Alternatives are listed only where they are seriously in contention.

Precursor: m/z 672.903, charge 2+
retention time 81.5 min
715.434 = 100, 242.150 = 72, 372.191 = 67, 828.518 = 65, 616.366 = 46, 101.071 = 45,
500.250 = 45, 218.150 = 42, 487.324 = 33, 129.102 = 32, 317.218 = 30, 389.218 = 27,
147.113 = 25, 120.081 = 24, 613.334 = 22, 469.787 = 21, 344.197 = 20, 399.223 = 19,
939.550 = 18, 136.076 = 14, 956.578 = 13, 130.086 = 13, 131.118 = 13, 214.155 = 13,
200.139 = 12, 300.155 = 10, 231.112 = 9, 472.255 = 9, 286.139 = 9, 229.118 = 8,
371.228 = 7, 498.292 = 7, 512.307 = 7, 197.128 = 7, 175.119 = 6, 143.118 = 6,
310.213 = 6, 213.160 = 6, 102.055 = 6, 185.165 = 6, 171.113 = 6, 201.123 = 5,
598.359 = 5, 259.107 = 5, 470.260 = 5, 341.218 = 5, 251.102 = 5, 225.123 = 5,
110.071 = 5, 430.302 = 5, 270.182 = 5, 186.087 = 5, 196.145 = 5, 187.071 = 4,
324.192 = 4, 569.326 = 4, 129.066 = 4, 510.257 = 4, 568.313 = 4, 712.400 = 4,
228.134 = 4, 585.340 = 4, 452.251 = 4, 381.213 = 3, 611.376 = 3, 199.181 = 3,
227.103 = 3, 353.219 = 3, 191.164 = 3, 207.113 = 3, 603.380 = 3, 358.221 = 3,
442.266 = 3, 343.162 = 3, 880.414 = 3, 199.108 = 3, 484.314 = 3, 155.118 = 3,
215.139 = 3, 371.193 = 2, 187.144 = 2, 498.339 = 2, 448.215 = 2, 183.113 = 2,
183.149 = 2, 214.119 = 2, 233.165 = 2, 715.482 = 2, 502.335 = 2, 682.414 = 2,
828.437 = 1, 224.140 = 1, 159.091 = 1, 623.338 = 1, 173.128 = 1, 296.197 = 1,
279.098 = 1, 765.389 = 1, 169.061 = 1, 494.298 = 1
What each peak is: {"715.43": "y7+", "242.15": "internal LQ", "372.19": "b3-NH3+", "828.52": "y8+", "616.37": "y6+", "101.07": "a1+", "500.25": "b4-NH3+", "218.15": "y2+", "487.32": "y5+", "129.10": "y1-H2O+", "317.22": "y3+", "389.22": "b3+", "147.11": "y1+", "120.08": "Imm-F", "613.33": "b5-NH3+", "469.79": "y9-H2O++", "399.22": "internal IVEG", "939.55": "y9-NH3+", "956.58": "y9+", "130.09": "y1-NH3+", "214.16": "internal LQ-CO", "200.14": "y2-H2O+", "300.16": "internal EGL", "286.14": "internal VEG", "229.12": "internal VE", "143.12": "internal GL-CO", "213.16": "internal IV", "102.06": "Imm-E", "185.17": "internal IV-CO", "171.11": "internal GL", "201.12": "y2-NH3+", "598.36": "y6-H2O+", "259.11": "b2-NH3+", "470.26": "internal QIVE", "341.22": "internal QIV", "430.30": "y4+", "270.18": "internal GLV", "187.07": "internal EG", "712.40": "b6-NH3+", "358.22": "y7++", "169.06": "internal EG-H2O"}
Candidate: QFLQIVEGLVAK
P(correct): 90%
Not ruled out: QLFQIVEGLVAK (prob. 10%)
The order of two neighbouring residues is in doubt.
Mods: none
Chemical formula: C63H105N15O17
Explained intensity: 79%
Protein match: AAA+ ATPase domain-containing protein (Cthe_0284, A3DC44)
Taxon: Acetivibrio thermocellus

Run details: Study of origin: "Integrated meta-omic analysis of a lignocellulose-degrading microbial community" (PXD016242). Conditions of this sample: organism: SEM1b microbial consortium (Ruminiclostridium thermocellum, Coprothermobacter proteolyticus, Methanothermobacter thermautotrophicus and others); material: cells from culture; medium: spruce cellulose medium; time: 23 h. Proteins were digested with trypsin. Recorded with HCD fragmentation (instrument: Q Exactive).